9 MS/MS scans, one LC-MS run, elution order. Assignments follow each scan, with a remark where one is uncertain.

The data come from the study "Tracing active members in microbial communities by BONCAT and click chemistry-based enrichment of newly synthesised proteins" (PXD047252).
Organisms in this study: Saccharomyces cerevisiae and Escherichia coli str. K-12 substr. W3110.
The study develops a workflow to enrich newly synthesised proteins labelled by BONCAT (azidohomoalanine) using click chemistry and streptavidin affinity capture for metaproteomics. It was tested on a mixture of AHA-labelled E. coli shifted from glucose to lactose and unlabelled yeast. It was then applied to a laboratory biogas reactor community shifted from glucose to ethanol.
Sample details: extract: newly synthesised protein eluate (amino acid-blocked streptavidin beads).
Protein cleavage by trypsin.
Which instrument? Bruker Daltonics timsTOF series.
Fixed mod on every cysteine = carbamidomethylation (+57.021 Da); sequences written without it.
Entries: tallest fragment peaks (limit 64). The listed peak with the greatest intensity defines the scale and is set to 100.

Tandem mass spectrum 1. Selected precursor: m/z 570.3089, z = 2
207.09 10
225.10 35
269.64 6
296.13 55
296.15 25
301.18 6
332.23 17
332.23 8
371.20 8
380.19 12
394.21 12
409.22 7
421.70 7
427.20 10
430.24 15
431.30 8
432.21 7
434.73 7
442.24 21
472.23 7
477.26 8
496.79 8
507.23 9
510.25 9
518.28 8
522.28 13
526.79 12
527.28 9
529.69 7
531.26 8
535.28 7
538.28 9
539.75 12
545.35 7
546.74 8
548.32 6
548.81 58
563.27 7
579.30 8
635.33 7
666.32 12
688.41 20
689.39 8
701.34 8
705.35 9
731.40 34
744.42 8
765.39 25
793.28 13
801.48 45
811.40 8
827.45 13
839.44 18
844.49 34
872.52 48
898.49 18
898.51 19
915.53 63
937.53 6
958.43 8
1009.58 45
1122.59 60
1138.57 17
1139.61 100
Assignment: SHAIEQVGK(+43.01)K
Assignment confidence: likely
Other candidates: SHAIEQVGKK(+43.01), long shot
From protein: Ketol-acid reductoisomerase (NADP(+)) (ilvC, P58256); Residues: 467-476; Organism: Escherichia coli; Neutral mass: 1138.603 Da
Explained peaks, taking the likeliest candidate: 207.09 [b2-H2O], 225.10 [b2], 269.64 [b5++], 296.13 [b3], 409.22 [b4], 518.28 [y9-NH3++], 526.79 [y9++], 666.32 [b6], 731.40 [y6], 765.39 [b7], 827.45 [y7-NH3], 844.49 [y7], 898.51 [y8-NH3], 915.53 [y8], 1139.61 [prec]

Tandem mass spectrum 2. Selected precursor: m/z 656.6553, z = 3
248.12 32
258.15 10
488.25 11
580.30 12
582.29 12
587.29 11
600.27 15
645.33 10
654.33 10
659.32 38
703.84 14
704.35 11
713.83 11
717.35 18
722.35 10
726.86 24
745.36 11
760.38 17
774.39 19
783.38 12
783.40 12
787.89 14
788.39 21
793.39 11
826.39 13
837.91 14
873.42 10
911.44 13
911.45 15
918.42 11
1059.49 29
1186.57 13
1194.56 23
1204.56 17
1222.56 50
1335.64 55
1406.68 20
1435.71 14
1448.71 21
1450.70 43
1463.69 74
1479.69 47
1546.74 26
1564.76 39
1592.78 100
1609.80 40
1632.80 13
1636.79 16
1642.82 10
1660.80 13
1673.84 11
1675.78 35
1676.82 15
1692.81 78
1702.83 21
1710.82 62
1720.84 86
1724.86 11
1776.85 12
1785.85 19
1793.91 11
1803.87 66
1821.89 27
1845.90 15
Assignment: unassigned
Neutral mass: 1966.944 Da

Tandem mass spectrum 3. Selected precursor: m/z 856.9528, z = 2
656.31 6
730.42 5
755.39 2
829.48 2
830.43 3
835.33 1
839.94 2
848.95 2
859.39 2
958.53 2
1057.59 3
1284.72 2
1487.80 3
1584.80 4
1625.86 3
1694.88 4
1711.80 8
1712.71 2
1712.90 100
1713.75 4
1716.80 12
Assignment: SHGFNIVEVGEQIRK
Assignment confidence: very likely
Other candidates: none
Calculated mass: 1711.9006 Da; Precursor mass error: -5.6 ppm; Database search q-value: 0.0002; From protein: Ketol-acid reductoisomerase (NADP(+)) (ilvC, P58256); Residues: 131-145; Organism: Escherichia coli; Neutral mass: 1711.891 Da; Residues whose order the peaks leave open: H2-F4, N5-I6, G10-K15
Explained peaks: 656.31 [b6], 730.42 [y6], 755.39 [b7], 829.48 [y7], 958.53 [y8], 1057.59 [y9], 1284.72 [y11], 1625.86 [y14], 1712.90 [prec]

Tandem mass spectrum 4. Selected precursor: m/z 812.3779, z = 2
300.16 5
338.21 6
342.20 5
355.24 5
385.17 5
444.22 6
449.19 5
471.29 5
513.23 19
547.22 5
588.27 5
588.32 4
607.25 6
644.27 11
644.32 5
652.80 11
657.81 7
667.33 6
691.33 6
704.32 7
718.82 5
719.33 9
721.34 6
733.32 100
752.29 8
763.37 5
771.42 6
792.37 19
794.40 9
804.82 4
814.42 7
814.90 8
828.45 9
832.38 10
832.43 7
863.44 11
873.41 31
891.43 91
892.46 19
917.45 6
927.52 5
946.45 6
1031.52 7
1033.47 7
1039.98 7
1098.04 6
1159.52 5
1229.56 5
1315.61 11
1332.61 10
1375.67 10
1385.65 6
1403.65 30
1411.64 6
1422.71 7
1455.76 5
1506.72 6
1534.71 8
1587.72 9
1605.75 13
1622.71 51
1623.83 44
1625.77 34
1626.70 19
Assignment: GKFMQEAVPEGTGAMA
Assignment confidence: very likely
Other candidates: none
Calculated mass: 1622.7433 Da; Precursor mass error: -1.2 ppm; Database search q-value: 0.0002; From protein: Malonyl CoA-acyl carrier protein transacylase (fabD, Q8X8I7); Residues: 118-133; Organism: Escherichia coli; Neutral mass: 1622.741 Da; Residues whose order the peaks leave open: G1-E6, P9-G13
Explained peaks: 300.16 [int EAV], 385.17 [int PEGT], 513.23 [int PEGTGA], 657.81 [b13-H2O++], 721.34 [b6], 733.32 [y8], 792.37 [b7], 832.38 [y9], 863.44 [a8], 873.41 [b8-H2O], 891.43 [b8], 1315.61 [b13-NH3], 1332.61 [b13], 1385.65 [b14-H2O], 1403.65 [b14], 1534.71 [b15]

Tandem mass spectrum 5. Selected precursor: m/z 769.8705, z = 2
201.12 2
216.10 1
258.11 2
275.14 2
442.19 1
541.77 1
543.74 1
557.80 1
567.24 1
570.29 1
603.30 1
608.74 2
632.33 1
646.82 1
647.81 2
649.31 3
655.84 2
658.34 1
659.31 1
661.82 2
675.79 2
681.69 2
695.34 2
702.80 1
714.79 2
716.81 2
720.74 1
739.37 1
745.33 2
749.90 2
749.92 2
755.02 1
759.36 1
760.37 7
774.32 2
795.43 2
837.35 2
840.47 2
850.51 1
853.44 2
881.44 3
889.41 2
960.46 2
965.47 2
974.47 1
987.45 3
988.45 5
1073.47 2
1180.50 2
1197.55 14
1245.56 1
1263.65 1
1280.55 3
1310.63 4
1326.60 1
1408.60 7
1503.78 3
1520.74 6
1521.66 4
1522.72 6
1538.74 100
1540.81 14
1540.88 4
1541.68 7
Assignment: DLISNDESRNTFK
Assignment confidence: toss-up
Other candidates: none
Neutral mass: 1537.726 Da
Explained peaks: 201.12 [a2], 646.82 [y11-H2O++], 881.44 [y7], 1180.50 [y10-NH3], 1197.55 [y10], 1245.56 [b11], 1310.63 [y11], 1538.74 [prec]

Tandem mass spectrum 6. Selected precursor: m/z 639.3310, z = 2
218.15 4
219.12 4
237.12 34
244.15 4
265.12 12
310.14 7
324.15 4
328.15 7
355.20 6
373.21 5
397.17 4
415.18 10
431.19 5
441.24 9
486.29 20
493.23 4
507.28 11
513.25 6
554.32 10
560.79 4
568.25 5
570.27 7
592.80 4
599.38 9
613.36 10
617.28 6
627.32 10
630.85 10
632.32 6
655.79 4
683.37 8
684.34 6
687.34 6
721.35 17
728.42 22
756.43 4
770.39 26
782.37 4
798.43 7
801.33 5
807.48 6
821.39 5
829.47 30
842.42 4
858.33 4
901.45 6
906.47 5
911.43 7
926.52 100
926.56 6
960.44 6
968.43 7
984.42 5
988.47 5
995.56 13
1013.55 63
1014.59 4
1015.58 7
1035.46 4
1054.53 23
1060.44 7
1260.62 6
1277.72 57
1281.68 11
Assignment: TYSPTELIEPK
Assignment confidence: near certain
Other candidates: none
Calculated mass: 1276.6551 Da; Precursor mass error: -6.0 ppm; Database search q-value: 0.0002; From protein: Methionine--tRNA ligase (metG, Q8X7E7); Residues: 165-175; Organism: Escherichia coli; Neutral mass: 1276.647 Da; Residues whose order the peaks leave open: T1-Y2, E9-K11
Explained peaks: 237.12 [a2], 265.12 [b2], 310.14 [int PTE-H2O], 324.15 [a3], 328.15 [int PTE], 373.21 [y3], 415.18 [int SPTE], 431.19 [b4-H2O], 486.29 [y4], 507.28 [y9++], 554.32 [int PTELI], 599.38 [y5], 728.42 [y6], 829.47 [y7], 926.52 [y8], 1013.55 [y9]

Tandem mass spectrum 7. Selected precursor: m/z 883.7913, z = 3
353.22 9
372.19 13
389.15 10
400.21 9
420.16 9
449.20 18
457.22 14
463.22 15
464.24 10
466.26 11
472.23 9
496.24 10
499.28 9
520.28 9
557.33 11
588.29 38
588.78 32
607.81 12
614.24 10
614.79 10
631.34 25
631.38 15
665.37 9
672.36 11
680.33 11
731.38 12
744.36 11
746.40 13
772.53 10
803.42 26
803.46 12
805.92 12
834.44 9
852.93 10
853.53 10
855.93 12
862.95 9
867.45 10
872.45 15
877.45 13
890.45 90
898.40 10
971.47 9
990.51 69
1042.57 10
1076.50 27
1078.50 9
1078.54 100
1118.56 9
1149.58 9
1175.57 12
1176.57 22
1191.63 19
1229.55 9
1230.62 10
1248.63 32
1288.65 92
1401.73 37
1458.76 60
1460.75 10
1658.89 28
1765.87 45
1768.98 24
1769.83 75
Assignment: YVEAVGREGDVLLGISTSGN(+0.98)SANVIK
Assignment confidence: very likely
Other candidates: none
Calculated mass: 2648.3657 Da; Precursor mass error: -5.1 ppm; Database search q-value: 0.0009; From protein: Phosphoheptose isomerase (gmhA, P63225); Residues: 104-129; Organism: Escherichia coli; Neutral mass: 2648.352 Da; Residues whose order the peaks leave open: Y1-A4, V5-D10, S21-K26
Explained peaks: 463.22 [b4], 472.23 [b9-H2O++], 588.29 [b11++], 631.38 [y6], 672.36 [y14-H2O++], 746.40 [y7], 803.42 [y8], 872.45 [y9-H2O], 890.45 [y9], 1076.50 [b10], 1078.54 [y11], 1175.57 [b11], 1191.63 [y12], 1230.62 [y13-H2O], 1248.63 [y13], 1288.65 [b12], 1401.73 [b13], 1458.76 [b14], 1658.89 [b16]

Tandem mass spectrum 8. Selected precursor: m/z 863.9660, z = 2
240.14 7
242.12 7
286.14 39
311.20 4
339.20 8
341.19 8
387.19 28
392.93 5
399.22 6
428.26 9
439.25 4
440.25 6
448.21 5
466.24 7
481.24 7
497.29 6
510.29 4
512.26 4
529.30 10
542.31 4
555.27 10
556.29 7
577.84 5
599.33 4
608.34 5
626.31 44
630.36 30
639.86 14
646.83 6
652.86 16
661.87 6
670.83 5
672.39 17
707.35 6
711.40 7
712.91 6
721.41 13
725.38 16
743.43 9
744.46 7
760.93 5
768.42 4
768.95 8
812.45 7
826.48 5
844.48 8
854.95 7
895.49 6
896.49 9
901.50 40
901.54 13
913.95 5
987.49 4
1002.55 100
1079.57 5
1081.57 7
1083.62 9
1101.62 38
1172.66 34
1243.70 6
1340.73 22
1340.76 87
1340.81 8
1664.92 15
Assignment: (+43.01)-ELTPAAVTGTLTTPVGR
Assignment confidence: very likely
Other candidates: none
Calculated mass: 1725.9261 Da; Precursor mass error: -5.0 ppm; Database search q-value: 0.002; From protein: Aspartate-semialdehyde dehydrogenase (asd, P0A9R0); Residues: 315-331; Organism: Escherichia coli; Neutral mass: 1725.917 Da; Residues whose order the peaks leave open: E1-L2, P14-R17
Explained peaks: 286.14 [b2], 339.20 [int PAAV], 387.19 [b3], 428.26 [y4], 440.25 [int PAAVT], 466.24 [b4-H2O], 529.30 [y5], 542.31 [y11-H2O++], 555.27 [b5], 577.84 [y12-H2O++], 626.31 [b6], 630.36 [y6], 661.87 [y14-H2O++], 707.35 [b7-H2O], 721.41 [y15++], 725.38 [b7], 743.43 [y7], 768.95 [y16-H2O++], 826.48 [y8-H2O], 844.48 [y8], 854.95 [prec-H2O++], 901.50 [y9], 1002.55 [y10], 1079.57 [b11-H2O], 1083.62 [y11-H2O], 1101.62 [y11], 1172.66 [y12], 1243.70 [y13], 1340.76 [y14]

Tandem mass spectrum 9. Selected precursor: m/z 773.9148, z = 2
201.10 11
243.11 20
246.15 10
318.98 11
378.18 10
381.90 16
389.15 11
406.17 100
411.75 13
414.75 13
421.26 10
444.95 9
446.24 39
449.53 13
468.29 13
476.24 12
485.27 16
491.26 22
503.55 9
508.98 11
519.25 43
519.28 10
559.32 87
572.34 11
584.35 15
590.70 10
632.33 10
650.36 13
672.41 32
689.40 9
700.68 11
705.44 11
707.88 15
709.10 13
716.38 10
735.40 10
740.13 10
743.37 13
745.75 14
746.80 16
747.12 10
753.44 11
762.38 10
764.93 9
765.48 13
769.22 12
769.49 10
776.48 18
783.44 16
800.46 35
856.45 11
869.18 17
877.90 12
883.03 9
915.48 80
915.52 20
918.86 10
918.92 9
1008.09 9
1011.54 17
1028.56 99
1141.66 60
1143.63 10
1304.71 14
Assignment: (+43.01)-AQYLIDQLLAEAR
Assignment confidence: very likely
Other candidates: none
Calculated mass: 1545.8151 Da; Precursor mass error: -0.0 ppm; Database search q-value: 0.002; From protein: Pyruvate dehydrogenase E1 component (aceE, P0AFG9); Residues: 33-45; Organism: Escherichia coli; Neutral mass: 1545.815 Da; Residues whose order the peaks leave open: A1-Q2, A10-E11, A12-R13
Explained peaks: 243.11 [b2], 246.15 [y2], 378.18 [a3], 389.15 [b3-NH3], 406.17 [b3], 446.24 [y4], 519.25 [b4], 559.32 [y5], 632.33 [b5], 672.41 [y6], 707.88 [y12-H2O++], 783.44 [y7-NH3], 800.46 [y7], 915.48 [y8], 1011.54 [y9-NH3], 1028.56 [y9], 1141.66 [y10], 1304.71 [y11]